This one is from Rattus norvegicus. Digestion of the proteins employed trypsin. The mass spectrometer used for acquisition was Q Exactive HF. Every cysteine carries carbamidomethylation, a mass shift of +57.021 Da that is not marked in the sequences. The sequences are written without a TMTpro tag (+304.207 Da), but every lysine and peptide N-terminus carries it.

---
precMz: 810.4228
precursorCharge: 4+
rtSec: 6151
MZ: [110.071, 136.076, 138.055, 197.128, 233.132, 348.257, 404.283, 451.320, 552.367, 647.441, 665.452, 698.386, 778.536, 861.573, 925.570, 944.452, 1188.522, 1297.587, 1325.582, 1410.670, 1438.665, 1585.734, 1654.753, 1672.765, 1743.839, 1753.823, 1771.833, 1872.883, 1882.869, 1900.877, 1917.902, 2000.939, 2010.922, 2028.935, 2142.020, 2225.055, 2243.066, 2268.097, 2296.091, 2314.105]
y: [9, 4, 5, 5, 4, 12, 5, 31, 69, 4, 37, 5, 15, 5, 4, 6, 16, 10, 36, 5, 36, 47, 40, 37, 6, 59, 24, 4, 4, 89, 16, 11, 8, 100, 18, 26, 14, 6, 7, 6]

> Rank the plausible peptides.
VMYMDEDHLFSVEQITAM[Oxidation]LLTK
Probability correct: 0.99

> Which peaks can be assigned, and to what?
110.071: immonium H | 136.076: immonium Y | 404.283: b1 | 451.320: y1 | 552.367: y2 | 647.441: y3-H2O | 665.452: y3 | 698.386: b3 | 778.536: y4 | 861.573: y5-CH4SO | 925.570: y5 | 944.452: b5 | 1188.522: b7 | 1297.587: a8 | 1325.582: b8 | 1410.670: a9 | 1438.665: b9 | 1585.734: b10 | 1654.753: b11-H2O | 1672.765: b11 | 1743.839: a12 | 1753.823: b12-H2O | 1771.833: b12 | 1872.883: a13 | 1882.869: b13-H2O | 1900.877: b13 | 2000.939: a14 | 2010.922: b14-H2O | 2028.935: b14 | 2142.020: b15 | 2225.055: b16-H2O | 2243.066: b16 | 2296.091: b17-H2O | 2314.105: b17